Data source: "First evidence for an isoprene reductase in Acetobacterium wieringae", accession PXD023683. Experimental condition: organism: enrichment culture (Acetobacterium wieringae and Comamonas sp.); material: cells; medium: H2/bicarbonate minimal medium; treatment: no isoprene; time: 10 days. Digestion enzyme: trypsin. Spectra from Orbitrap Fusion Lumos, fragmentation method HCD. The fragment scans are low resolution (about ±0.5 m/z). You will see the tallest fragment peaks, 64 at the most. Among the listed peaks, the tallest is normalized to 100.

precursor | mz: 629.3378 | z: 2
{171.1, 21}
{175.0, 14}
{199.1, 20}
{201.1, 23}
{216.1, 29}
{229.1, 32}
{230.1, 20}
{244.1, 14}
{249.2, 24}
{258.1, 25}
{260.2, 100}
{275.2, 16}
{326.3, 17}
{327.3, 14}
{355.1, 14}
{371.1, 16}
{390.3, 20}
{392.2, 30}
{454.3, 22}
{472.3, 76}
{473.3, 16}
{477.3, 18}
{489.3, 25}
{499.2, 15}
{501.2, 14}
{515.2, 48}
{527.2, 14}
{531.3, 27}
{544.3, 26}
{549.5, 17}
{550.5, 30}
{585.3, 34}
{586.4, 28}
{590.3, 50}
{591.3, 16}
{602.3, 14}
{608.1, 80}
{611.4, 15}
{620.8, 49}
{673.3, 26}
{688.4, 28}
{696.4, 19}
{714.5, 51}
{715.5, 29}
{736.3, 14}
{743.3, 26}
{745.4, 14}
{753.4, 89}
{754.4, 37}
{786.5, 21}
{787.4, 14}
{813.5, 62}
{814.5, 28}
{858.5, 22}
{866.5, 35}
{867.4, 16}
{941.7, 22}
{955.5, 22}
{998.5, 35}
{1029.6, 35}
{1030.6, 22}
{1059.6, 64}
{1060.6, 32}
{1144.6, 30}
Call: [Carbamyl]-DASKVEIPDIK
ID confidence: medium
Also possible: none found
Measured neutral mass: 1256.661 Da
Marked peaks: 230.1 b2; 260.2 y2; 454.3 y4-H2O; 472.3 y4; 473.3 y4 isotope; 515.2 y9++; 527.2 b5-NH3; 544.3 b5; 550.5 y10++; 585.3 y5; 620.8 prec-H2O++; 673.3 b6; 696.4 y6-H2O; 714.5 y6; 715.5 y6 isotope; 786.5 b7; 787.4 b7 isotope; 813.5 y7; 814.5 y7 isotope; 941.7 y8; 998.5 b9